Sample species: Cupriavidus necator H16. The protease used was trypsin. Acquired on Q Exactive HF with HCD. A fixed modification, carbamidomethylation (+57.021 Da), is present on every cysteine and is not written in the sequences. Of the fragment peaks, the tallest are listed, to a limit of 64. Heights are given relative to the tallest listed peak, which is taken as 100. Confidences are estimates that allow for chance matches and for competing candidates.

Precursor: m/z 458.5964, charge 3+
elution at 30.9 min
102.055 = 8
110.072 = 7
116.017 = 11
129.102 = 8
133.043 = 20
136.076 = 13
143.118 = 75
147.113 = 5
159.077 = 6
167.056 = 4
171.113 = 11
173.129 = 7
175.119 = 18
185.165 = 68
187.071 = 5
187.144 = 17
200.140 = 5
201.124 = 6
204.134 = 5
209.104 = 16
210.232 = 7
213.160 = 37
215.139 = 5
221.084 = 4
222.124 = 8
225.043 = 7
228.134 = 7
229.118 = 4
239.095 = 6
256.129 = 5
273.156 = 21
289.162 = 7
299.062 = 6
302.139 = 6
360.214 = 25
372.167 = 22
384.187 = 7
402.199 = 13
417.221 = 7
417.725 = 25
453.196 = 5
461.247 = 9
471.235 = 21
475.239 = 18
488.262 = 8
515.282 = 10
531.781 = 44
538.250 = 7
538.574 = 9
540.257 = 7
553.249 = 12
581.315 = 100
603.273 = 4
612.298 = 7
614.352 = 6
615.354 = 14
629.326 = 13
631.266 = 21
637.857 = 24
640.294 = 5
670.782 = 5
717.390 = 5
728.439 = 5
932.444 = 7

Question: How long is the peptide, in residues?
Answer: Residue count: 12.

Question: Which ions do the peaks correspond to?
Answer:
m/z 175.119: y1
m/z 185.165: a2
m/z 187.144: internal-TI-CO
m/z 201.124: internal-ID-CO
m/z 213.160: b2
m/z 215.139: internal-TI
m/z 229.118: internal-ID
m/z 360.214: y6 2+
m/z 417.725: y7 2+
m/z 475.239: y8 2+
m/z 531.781: y9 2+
m/z 581.315: y10 2+
m/z 615.354: y5-NH3
m/z 637.857: y11 2+
m/z 932.444: y8-NH3

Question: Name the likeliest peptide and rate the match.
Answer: VLVIDDSSTIRR (prob. 99%)

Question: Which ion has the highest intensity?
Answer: mz=581.315; ion=y10 2+; description=the last 10 residues (VIDDSSTIRR), charge 2+

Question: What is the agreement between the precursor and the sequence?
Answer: Taking 458.5964 as the calculated m/z, the error equals 0.0 ppm.

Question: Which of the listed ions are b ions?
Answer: b2.

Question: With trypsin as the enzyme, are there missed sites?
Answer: The sequence shows 1: after R11.